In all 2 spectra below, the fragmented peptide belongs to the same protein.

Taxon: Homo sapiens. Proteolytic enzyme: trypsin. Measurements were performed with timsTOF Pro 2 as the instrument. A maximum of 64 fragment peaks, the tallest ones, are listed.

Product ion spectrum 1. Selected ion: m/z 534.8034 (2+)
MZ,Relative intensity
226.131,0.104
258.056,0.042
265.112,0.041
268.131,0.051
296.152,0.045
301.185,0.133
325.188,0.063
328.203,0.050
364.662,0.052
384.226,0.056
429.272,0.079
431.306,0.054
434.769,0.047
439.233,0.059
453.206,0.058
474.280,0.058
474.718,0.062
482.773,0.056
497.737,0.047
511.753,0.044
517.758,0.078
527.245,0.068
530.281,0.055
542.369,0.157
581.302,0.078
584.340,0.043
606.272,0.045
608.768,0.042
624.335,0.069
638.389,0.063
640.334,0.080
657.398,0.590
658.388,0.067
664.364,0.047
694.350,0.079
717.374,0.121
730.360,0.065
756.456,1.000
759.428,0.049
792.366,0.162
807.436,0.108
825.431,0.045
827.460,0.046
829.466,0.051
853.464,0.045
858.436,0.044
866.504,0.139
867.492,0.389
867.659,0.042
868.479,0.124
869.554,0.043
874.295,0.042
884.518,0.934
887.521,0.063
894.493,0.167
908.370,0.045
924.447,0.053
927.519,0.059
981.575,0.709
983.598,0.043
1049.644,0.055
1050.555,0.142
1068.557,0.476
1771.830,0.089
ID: SPQVDIKGPK
Probability correct: 99%
Annotated peaks: 301.185 is y3, 325.188 is PQV internal, 482.773 is y9-17(2+), 527.245 is b5, 542.369 is y5, 640.334 is b6, 657.398 is y6, 756.456 is y7, 807.436 is b8-18, 825.431 is b8, 866.504 is y8-18, 867.492 is y8-17, 884.518 is y8, 981.575 is y9

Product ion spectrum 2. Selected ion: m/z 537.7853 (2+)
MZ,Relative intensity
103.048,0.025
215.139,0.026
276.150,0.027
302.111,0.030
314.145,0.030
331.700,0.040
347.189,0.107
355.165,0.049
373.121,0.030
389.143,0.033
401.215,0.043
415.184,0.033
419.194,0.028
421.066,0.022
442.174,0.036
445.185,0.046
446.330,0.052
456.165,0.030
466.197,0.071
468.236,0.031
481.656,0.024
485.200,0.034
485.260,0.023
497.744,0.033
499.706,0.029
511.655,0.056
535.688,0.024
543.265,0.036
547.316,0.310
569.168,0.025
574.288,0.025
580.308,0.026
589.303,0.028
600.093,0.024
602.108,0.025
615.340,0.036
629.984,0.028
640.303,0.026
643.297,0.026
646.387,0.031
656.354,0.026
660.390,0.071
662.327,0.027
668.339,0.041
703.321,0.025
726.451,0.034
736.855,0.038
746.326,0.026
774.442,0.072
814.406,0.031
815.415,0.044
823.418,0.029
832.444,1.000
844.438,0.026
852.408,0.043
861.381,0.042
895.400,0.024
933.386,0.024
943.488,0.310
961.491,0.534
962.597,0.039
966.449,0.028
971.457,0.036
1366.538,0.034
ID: LEGDLSLAEK
Probability correct: 99%
Annotated peaks: 215.139 is a2, 276.150 is y2, 347.189 is y3, 415.184 is b4, 547.316 is y5, 660.390 is y6, 815.415 is y8-17, 832.444 is y8, 943.488 is y9-18, 961.491 is y9

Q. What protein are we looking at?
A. Protein AHNAK2 (AHNAK2, Q8IVF2).